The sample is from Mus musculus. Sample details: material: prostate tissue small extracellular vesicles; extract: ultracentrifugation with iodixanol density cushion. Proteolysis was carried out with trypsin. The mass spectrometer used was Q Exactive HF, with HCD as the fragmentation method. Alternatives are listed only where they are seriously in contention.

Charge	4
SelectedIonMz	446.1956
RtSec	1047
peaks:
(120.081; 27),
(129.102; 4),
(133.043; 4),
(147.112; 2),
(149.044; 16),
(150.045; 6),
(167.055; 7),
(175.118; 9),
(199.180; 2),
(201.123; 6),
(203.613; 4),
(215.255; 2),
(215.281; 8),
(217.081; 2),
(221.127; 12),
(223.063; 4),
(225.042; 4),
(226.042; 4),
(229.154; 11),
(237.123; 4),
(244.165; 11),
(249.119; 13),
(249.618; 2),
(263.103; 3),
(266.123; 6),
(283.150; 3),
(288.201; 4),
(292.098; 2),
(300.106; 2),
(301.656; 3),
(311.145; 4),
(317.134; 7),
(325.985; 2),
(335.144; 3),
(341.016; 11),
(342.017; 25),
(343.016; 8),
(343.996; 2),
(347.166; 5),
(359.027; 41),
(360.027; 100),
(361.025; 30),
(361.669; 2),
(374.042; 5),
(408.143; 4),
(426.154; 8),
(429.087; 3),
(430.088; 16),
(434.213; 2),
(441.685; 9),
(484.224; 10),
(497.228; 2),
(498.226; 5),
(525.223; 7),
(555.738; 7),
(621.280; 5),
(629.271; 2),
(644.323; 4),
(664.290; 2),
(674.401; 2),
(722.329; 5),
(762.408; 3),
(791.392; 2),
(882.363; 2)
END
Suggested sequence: HQC(+57.02)VFDLC(+57.02)THHGDR
Confidence: high
Mods: carbamidomethylation on C3 and carbamidomethylation on C8; Formula: C73H108N26O23S2; Monoisotopic mass: 1780.7522 Da; Precursor error: +0.6 ppm; Intensity explained: 23%; Bond coverage: 11 of 13; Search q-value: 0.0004; From protein: Mucin-2 (Fcgbpl1, E9PVG8); Organism: Mus musculus; Neutral mass: 1780.753 Da; Termini: one end was not made by the enzyme; Residues whose order the peaks leave open: H1-Q2, G12-D13
Identified fragments: 120.08 immonium F | 484.22 y4 | 175.12 y1 | 441.69 y7++ | 426.15 b3 | 525.22 b4 | 555.74 y9++ | 266.12 b2 | 347.17 y3 | 722.33 y6 | 498.23 y8++ | 621.28 y5 | 133.04 immonium C(cam) | 408.14 b3-H2O | 311.15 y5++ | 361.67 y6++ | 497.23 a4 | 629.27 y10++ | 882.36 y7